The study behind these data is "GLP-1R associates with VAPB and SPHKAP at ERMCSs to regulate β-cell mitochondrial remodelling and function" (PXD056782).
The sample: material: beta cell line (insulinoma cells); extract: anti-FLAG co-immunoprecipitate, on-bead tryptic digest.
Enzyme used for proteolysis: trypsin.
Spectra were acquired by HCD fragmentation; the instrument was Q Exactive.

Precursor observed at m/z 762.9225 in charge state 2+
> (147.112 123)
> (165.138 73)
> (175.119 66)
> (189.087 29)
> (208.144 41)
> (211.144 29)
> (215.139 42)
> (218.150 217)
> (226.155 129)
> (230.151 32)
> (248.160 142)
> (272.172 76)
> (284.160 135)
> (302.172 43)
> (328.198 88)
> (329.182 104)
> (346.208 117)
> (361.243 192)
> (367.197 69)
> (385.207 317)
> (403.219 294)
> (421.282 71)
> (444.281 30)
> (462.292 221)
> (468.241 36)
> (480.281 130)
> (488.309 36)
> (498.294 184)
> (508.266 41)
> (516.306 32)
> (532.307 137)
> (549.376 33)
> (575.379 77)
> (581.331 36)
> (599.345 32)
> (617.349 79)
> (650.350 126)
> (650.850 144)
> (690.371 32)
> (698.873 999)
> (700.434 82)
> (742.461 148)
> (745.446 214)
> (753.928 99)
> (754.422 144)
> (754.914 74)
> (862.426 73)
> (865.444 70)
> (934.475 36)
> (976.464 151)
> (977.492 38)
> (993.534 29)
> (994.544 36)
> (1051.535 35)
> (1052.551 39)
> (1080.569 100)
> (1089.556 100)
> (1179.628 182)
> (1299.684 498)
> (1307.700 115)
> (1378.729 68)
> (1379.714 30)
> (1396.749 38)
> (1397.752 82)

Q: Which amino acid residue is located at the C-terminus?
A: K (lysine).

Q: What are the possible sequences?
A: KPPLLNNTDSVQAK (confidence 99%)

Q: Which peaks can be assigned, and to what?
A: 698.873 is y13^2+; 1299.684 is y12; 218.150 is y2; 1179.628 is b11; 976.464 is y9; 650.850 is y12^2+ isotope; 532.307 is y5; 226.155 is b2; 650.350 is y12^2+; 147.112 is y1; 346.208 is y3; 1307.700 is b12; 329.182 is y3-NH3; 1080.569 is b10; 1089.556 is y10; 328.198 is y3-H2O; 862.426 is y8; 421.282 is internal PPLL; 1378.729 is b13; 208.144 is b2-H2O; 1396.749 is y13; 994.544 is b9 isotope; 549.376 is b5; 1379.714 is y13-NH3; 993.534 is b9; 211.144 is internal PL

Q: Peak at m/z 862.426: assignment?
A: The peak at m/z 862.426 belongs to y8, i.e. the last 8 residues (NTDSVQAK), charge 1+.

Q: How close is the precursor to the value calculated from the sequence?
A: Theoretical m/z 762.9227; mass error -0.2 ppm.